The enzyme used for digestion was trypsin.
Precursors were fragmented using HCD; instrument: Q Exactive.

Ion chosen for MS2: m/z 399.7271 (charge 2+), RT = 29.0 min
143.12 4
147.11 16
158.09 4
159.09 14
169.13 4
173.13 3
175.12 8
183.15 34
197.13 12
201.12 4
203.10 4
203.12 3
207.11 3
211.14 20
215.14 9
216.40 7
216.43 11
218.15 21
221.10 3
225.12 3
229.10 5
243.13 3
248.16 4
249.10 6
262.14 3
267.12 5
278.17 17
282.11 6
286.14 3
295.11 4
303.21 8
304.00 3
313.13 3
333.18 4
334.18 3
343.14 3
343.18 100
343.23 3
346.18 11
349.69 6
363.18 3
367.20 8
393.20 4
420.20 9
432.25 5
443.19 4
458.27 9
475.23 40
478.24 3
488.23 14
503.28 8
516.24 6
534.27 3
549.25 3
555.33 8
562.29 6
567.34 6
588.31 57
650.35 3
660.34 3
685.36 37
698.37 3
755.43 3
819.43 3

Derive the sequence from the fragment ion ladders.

Charge 2+ and m/z 399.7271 put the neutral mass of the precursor at 797.440 Da.

Series: y; read from: C-terminus; start: water plus a proton (19.018):
y1 175.12: +156.10 = R
y3 346.18: +171.06 = a gap (could be G + N, in either order)
y4 475.23: +129.05 = E
y5 588.31: +113.08 = L/I
y6 685.36: +97.05 = P
From the last y ion to the intact peptide (MH+): 113.09 = L/I

Reading, N- to C-terminus: LPLE<171.06>R (unresolved stretches are given as masses). Mass does not tell L from I, so L stands for either.

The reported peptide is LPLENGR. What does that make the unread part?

171.06 = NG (calculated 171.064)
The peptide's calculated mass is 797.440 Da.

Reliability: very high
Assigned peaks:
ion	m/z
y1-NH3	158.09
y1	175.12
a2	183.15
b2	211.14
int. LE-CO	215.14
int. LE-H2O	225.12
int. LE	243.13
y5-NH3^2	286.14
y6-H2O^2	334.18
y6^2	343.18
y3	346.18
y4	475.23
y5	588.31
y6	685.36